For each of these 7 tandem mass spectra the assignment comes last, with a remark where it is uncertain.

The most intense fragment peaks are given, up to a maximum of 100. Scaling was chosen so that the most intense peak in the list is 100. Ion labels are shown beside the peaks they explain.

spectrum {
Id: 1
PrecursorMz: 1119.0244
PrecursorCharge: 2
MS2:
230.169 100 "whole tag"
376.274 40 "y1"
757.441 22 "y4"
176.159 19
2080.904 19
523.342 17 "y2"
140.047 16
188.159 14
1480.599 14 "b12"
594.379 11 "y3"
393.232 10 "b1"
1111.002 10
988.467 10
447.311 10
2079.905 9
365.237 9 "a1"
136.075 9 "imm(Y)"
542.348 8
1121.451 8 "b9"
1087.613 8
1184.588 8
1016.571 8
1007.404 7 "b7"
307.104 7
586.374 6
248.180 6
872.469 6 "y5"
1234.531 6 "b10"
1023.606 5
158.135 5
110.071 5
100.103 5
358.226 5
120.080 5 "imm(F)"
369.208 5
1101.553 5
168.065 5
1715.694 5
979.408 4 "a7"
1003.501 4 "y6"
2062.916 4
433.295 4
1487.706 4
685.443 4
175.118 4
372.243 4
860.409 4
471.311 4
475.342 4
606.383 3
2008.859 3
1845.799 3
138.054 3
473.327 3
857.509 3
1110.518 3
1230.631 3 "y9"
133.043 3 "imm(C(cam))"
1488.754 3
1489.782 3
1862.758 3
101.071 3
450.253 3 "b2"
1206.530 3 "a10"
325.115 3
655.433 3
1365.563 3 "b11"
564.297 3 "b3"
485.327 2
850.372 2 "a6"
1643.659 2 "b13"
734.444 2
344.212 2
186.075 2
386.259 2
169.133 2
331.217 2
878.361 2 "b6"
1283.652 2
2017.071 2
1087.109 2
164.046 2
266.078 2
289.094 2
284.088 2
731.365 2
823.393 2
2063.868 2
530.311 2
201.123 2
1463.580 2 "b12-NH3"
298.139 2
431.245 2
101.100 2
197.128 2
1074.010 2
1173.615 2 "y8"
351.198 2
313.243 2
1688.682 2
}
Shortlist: {"(+229.16)-YGNN(-17.03)GC(+57.02)EGGLMDYAFK(+229.16)": 0.70, "other": 0.30}
Measured neutral mass: 2236.034 Da

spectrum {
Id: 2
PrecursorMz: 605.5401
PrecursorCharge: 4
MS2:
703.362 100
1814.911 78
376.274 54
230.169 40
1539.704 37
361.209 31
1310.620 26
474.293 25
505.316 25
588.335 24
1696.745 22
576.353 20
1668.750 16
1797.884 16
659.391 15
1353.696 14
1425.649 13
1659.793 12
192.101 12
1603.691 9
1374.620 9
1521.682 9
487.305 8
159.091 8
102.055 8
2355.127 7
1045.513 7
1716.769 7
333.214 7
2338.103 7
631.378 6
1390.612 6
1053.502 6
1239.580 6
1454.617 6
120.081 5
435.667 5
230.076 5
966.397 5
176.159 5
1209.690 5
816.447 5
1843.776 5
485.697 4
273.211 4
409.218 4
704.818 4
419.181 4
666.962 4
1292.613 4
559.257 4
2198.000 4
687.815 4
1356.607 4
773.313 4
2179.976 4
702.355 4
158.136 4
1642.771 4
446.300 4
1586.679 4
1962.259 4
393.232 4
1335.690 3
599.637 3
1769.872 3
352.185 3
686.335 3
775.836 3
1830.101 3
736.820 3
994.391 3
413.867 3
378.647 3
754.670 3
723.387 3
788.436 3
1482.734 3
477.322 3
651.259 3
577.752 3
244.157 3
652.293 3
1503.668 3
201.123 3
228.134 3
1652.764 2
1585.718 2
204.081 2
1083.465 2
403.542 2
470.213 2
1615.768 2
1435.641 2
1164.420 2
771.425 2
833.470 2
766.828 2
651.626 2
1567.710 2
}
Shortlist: unidentified
Measured neutral mass: 2418.131 Da

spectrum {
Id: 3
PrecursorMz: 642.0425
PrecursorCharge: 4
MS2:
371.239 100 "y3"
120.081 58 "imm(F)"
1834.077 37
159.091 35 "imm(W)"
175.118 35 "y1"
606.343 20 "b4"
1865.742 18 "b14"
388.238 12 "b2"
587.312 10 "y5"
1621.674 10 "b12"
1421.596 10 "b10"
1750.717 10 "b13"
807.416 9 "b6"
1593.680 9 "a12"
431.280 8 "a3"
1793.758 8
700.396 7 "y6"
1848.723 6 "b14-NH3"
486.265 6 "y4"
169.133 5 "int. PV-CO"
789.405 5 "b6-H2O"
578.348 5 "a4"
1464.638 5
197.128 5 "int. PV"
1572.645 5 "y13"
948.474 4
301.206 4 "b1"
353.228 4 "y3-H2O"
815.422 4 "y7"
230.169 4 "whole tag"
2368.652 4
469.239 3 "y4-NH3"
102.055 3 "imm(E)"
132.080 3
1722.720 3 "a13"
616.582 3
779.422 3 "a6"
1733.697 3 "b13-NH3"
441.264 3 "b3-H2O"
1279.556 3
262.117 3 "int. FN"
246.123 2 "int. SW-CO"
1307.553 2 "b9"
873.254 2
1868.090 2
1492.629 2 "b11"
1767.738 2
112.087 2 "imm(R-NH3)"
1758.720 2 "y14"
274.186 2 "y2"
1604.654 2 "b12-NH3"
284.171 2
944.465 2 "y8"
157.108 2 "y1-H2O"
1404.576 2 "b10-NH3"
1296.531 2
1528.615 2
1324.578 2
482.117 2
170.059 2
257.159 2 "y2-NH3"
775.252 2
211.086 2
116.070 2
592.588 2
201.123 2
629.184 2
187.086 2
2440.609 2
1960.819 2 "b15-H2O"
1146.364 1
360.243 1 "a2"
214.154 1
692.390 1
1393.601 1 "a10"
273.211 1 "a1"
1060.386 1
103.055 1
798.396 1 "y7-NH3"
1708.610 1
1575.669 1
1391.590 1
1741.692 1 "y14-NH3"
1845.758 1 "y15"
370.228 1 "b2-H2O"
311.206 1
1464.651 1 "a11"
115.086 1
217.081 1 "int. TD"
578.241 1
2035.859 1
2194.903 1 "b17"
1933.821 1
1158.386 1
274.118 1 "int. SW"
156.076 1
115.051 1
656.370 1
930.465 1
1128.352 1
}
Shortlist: {"(+229.16)-ASAFNSWFENAEEDLTDPVR with a potassium ion in place of a proton (+37.956 Da); the site is not settled": 0.90}
Organism: Nematostella vectensis
Measured neutral mass: 2564.141 Da

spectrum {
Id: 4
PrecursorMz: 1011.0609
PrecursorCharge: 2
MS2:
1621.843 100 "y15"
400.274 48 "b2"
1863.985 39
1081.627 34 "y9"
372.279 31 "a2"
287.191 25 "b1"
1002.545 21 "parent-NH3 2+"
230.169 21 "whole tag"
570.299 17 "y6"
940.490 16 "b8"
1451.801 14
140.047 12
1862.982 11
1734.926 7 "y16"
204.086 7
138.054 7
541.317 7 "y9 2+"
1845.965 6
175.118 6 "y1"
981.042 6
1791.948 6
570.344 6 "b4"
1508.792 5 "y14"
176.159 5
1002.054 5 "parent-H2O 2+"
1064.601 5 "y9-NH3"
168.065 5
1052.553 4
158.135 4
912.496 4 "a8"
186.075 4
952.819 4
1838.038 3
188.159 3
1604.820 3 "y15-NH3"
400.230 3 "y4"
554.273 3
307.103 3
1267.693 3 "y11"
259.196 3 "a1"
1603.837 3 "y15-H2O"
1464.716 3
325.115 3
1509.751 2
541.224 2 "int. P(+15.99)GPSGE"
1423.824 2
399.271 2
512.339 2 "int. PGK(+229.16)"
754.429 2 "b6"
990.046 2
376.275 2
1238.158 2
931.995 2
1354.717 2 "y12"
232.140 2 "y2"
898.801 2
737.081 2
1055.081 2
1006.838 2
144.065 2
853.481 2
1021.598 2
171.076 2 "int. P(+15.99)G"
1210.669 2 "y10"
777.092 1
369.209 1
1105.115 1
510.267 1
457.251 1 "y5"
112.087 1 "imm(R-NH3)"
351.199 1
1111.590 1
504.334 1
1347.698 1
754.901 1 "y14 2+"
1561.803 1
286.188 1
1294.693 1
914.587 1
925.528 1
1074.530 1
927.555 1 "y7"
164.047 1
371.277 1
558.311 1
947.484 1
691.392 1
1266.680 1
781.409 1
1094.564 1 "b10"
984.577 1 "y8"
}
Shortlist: {"(+229.16)-GLP(+15.99)GPSGEPGK(+229.16)P(+15.99)GPAGR": 0.90}
Share of listed intensity explained: 66%
Organism: Nematostella vectensis
Measured neutral mass: 2020.107 Da

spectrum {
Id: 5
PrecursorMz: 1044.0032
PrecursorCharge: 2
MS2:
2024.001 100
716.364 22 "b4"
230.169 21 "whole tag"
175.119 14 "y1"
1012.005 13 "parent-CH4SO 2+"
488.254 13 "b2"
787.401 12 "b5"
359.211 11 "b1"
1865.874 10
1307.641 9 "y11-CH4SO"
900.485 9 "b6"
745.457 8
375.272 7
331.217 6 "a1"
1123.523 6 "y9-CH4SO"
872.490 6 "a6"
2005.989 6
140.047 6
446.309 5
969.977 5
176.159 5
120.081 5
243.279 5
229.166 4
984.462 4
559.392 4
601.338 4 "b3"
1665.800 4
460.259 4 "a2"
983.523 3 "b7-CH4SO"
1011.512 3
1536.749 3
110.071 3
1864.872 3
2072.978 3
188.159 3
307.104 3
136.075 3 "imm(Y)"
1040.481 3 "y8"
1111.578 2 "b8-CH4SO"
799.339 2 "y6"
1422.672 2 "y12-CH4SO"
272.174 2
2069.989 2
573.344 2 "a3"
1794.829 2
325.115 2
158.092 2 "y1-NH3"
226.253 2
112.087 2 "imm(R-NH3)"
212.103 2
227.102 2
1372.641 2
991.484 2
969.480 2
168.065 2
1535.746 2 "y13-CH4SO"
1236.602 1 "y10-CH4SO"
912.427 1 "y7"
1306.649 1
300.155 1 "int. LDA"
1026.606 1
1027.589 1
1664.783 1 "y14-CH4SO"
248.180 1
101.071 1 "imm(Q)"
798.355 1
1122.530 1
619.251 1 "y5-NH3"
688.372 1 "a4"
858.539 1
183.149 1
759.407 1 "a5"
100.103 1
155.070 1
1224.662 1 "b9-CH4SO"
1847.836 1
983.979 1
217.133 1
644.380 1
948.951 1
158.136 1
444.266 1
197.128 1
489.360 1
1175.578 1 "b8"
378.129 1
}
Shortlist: {"(+229.16)-EELDAIM(+15.99)QIYNSMQ(+0.98)R": 0.80, "(+229.16)-EELDAIM(+15.99)QIYN(+0.98)SMQR": 0.15}
Positional isomers that this scan does not fully resolve.
Organism: Nematostella vectensis
Measured neutral mass: 2085.992 Da

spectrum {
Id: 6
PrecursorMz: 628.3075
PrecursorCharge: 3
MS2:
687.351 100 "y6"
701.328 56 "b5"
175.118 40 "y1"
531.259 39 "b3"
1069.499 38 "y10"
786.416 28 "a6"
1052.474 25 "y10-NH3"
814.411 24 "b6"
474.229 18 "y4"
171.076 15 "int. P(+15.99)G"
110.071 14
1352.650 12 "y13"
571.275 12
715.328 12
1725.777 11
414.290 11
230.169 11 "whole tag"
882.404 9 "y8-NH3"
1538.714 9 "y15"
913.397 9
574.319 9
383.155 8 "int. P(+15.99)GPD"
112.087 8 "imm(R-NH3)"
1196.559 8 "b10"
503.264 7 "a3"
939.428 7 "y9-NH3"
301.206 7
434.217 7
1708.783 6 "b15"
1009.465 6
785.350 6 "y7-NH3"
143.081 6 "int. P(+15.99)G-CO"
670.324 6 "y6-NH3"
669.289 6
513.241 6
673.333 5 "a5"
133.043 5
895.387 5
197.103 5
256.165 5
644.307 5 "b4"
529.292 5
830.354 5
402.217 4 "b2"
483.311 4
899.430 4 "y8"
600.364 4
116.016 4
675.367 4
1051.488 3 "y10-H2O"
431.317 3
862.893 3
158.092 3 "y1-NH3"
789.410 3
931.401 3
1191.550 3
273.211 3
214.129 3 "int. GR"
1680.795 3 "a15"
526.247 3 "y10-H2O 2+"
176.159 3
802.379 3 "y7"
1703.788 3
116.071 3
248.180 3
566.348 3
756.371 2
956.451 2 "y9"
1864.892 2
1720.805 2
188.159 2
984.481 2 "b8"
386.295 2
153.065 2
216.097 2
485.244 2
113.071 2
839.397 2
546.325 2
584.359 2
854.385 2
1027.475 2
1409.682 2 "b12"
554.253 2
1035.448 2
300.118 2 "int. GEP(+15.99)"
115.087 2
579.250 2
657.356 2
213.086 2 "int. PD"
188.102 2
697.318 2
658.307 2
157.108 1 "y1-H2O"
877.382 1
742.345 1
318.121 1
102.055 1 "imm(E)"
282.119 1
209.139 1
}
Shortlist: {"(+229.16)-DGEP(+15.99)GIP(+15.99)GPDGRP(+15.99)GER": 0.75, "other": 0.25}
Measured neutral mass: 1881.901 Da

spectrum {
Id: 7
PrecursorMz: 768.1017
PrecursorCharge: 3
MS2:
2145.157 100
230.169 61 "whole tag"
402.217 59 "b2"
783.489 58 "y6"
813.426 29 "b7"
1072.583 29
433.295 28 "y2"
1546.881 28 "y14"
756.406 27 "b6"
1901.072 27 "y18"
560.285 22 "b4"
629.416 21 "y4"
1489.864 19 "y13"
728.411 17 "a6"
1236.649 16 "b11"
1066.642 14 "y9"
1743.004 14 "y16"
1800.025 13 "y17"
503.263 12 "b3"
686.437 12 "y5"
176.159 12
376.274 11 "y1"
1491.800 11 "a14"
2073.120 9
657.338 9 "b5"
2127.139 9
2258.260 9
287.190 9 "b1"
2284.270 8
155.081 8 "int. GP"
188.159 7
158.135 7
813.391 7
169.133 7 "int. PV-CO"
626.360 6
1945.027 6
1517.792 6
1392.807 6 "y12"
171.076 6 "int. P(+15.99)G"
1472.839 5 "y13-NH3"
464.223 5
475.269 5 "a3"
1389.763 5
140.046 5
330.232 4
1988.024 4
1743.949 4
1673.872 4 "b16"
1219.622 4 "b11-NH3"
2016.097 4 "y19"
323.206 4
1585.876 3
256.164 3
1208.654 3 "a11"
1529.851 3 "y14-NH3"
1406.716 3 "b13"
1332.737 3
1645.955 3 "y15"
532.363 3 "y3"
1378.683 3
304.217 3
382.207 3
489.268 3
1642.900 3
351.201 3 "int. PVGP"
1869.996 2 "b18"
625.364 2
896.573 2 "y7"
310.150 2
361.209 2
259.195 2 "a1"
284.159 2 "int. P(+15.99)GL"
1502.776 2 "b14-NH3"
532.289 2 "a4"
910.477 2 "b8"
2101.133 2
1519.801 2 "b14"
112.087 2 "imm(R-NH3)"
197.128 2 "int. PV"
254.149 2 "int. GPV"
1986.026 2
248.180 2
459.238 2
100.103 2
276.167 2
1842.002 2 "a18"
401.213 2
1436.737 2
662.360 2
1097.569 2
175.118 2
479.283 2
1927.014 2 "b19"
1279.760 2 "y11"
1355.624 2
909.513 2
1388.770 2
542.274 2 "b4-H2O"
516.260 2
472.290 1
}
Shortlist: {"(+229.16)-GDTGPVGPP(+15.99)GRP(+15.99)GLPGPVGK(+229.16)": 0.75, "other": 0.25}
Measured neutral mass: 2301.283 Da

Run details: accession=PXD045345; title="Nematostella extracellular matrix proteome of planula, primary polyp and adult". The sample derives from Nematostella vectensis. Protease: trypsin. Note that the instrument was Q Exactive.